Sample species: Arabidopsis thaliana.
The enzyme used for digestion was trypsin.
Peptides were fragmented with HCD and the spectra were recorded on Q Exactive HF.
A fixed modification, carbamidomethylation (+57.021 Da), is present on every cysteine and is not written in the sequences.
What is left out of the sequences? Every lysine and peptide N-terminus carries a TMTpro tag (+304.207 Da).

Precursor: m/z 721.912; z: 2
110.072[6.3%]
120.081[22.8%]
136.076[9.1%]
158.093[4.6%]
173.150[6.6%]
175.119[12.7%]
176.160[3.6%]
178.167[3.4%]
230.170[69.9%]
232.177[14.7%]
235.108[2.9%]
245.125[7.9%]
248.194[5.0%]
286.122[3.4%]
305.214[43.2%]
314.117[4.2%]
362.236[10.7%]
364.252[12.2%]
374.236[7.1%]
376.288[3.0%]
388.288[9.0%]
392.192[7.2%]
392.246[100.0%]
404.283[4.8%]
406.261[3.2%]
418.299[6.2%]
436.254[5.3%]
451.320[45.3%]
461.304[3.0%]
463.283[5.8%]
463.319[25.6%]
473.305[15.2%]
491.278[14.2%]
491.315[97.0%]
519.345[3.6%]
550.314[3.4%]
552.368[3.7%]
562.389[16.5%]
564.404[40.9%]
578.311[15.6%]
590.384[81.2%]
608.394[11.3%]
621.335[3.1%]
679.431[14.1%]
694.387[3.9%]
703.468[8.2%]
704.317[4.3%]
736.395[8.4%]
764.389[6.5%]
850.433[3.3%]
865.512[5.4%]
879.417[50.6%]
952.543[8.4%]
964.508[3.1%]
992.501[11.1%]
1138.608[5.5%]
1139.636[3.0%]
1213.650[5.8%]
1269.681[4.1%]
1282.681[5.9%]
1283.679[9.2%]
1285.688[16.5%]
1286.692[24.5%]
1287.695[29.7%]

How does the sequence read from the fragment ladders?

The precursor at m/z 721.912 with charge 2+ has a neutral mass of 1441.809 Da.

y ladder, starting at 19.018 for water plus a proton, read from the C-terminus:
y1 451.320: +432.302 = K(+304.21)
y2 564.404: +113.084 = L/I
y3 679.431: +115.027 = D
y4 865.512: +186.081 = W
y5 952.543: +87.031 = S
Whole peptide (MH+) minus the last y ion: 490.27 = a gap (could be W, or A + D, or E + G, after taking off the terminal +304.21, in either order)

With a proton (1.007) as the starting point, the b ladder from the N-terminus reads:
b1 362.236: +361.229 = G with the terminal +304.21
b2 491.278: +129.042 = E
b3 578.311: +87.033 = S
b4 764.389: +186.078 = W
b5 879.417: +115.028 = D
b6 992.501: +113.084 = L/I
From the end of the b ladder to the whole peptide (MH+, less water): 432.31 = K(+304.21)

The matched sequence, GESWDLK, has a theoretical mass of 1441.806 Da. Note that the steps do not separate L from I.

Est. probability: 99%
Peak identities: 879.417 b5, 451.320 y1, 305.214 whole tag, 564.404 y2, 578.311 b3, 491.278 b2, 679.431 y3, 992.501 b6, 362.236 b1, 952.543 y5, 736.395 a4, 764.389 b4, 463.283 a2, 865.512 y4, 550.314 a3, 964.508 a6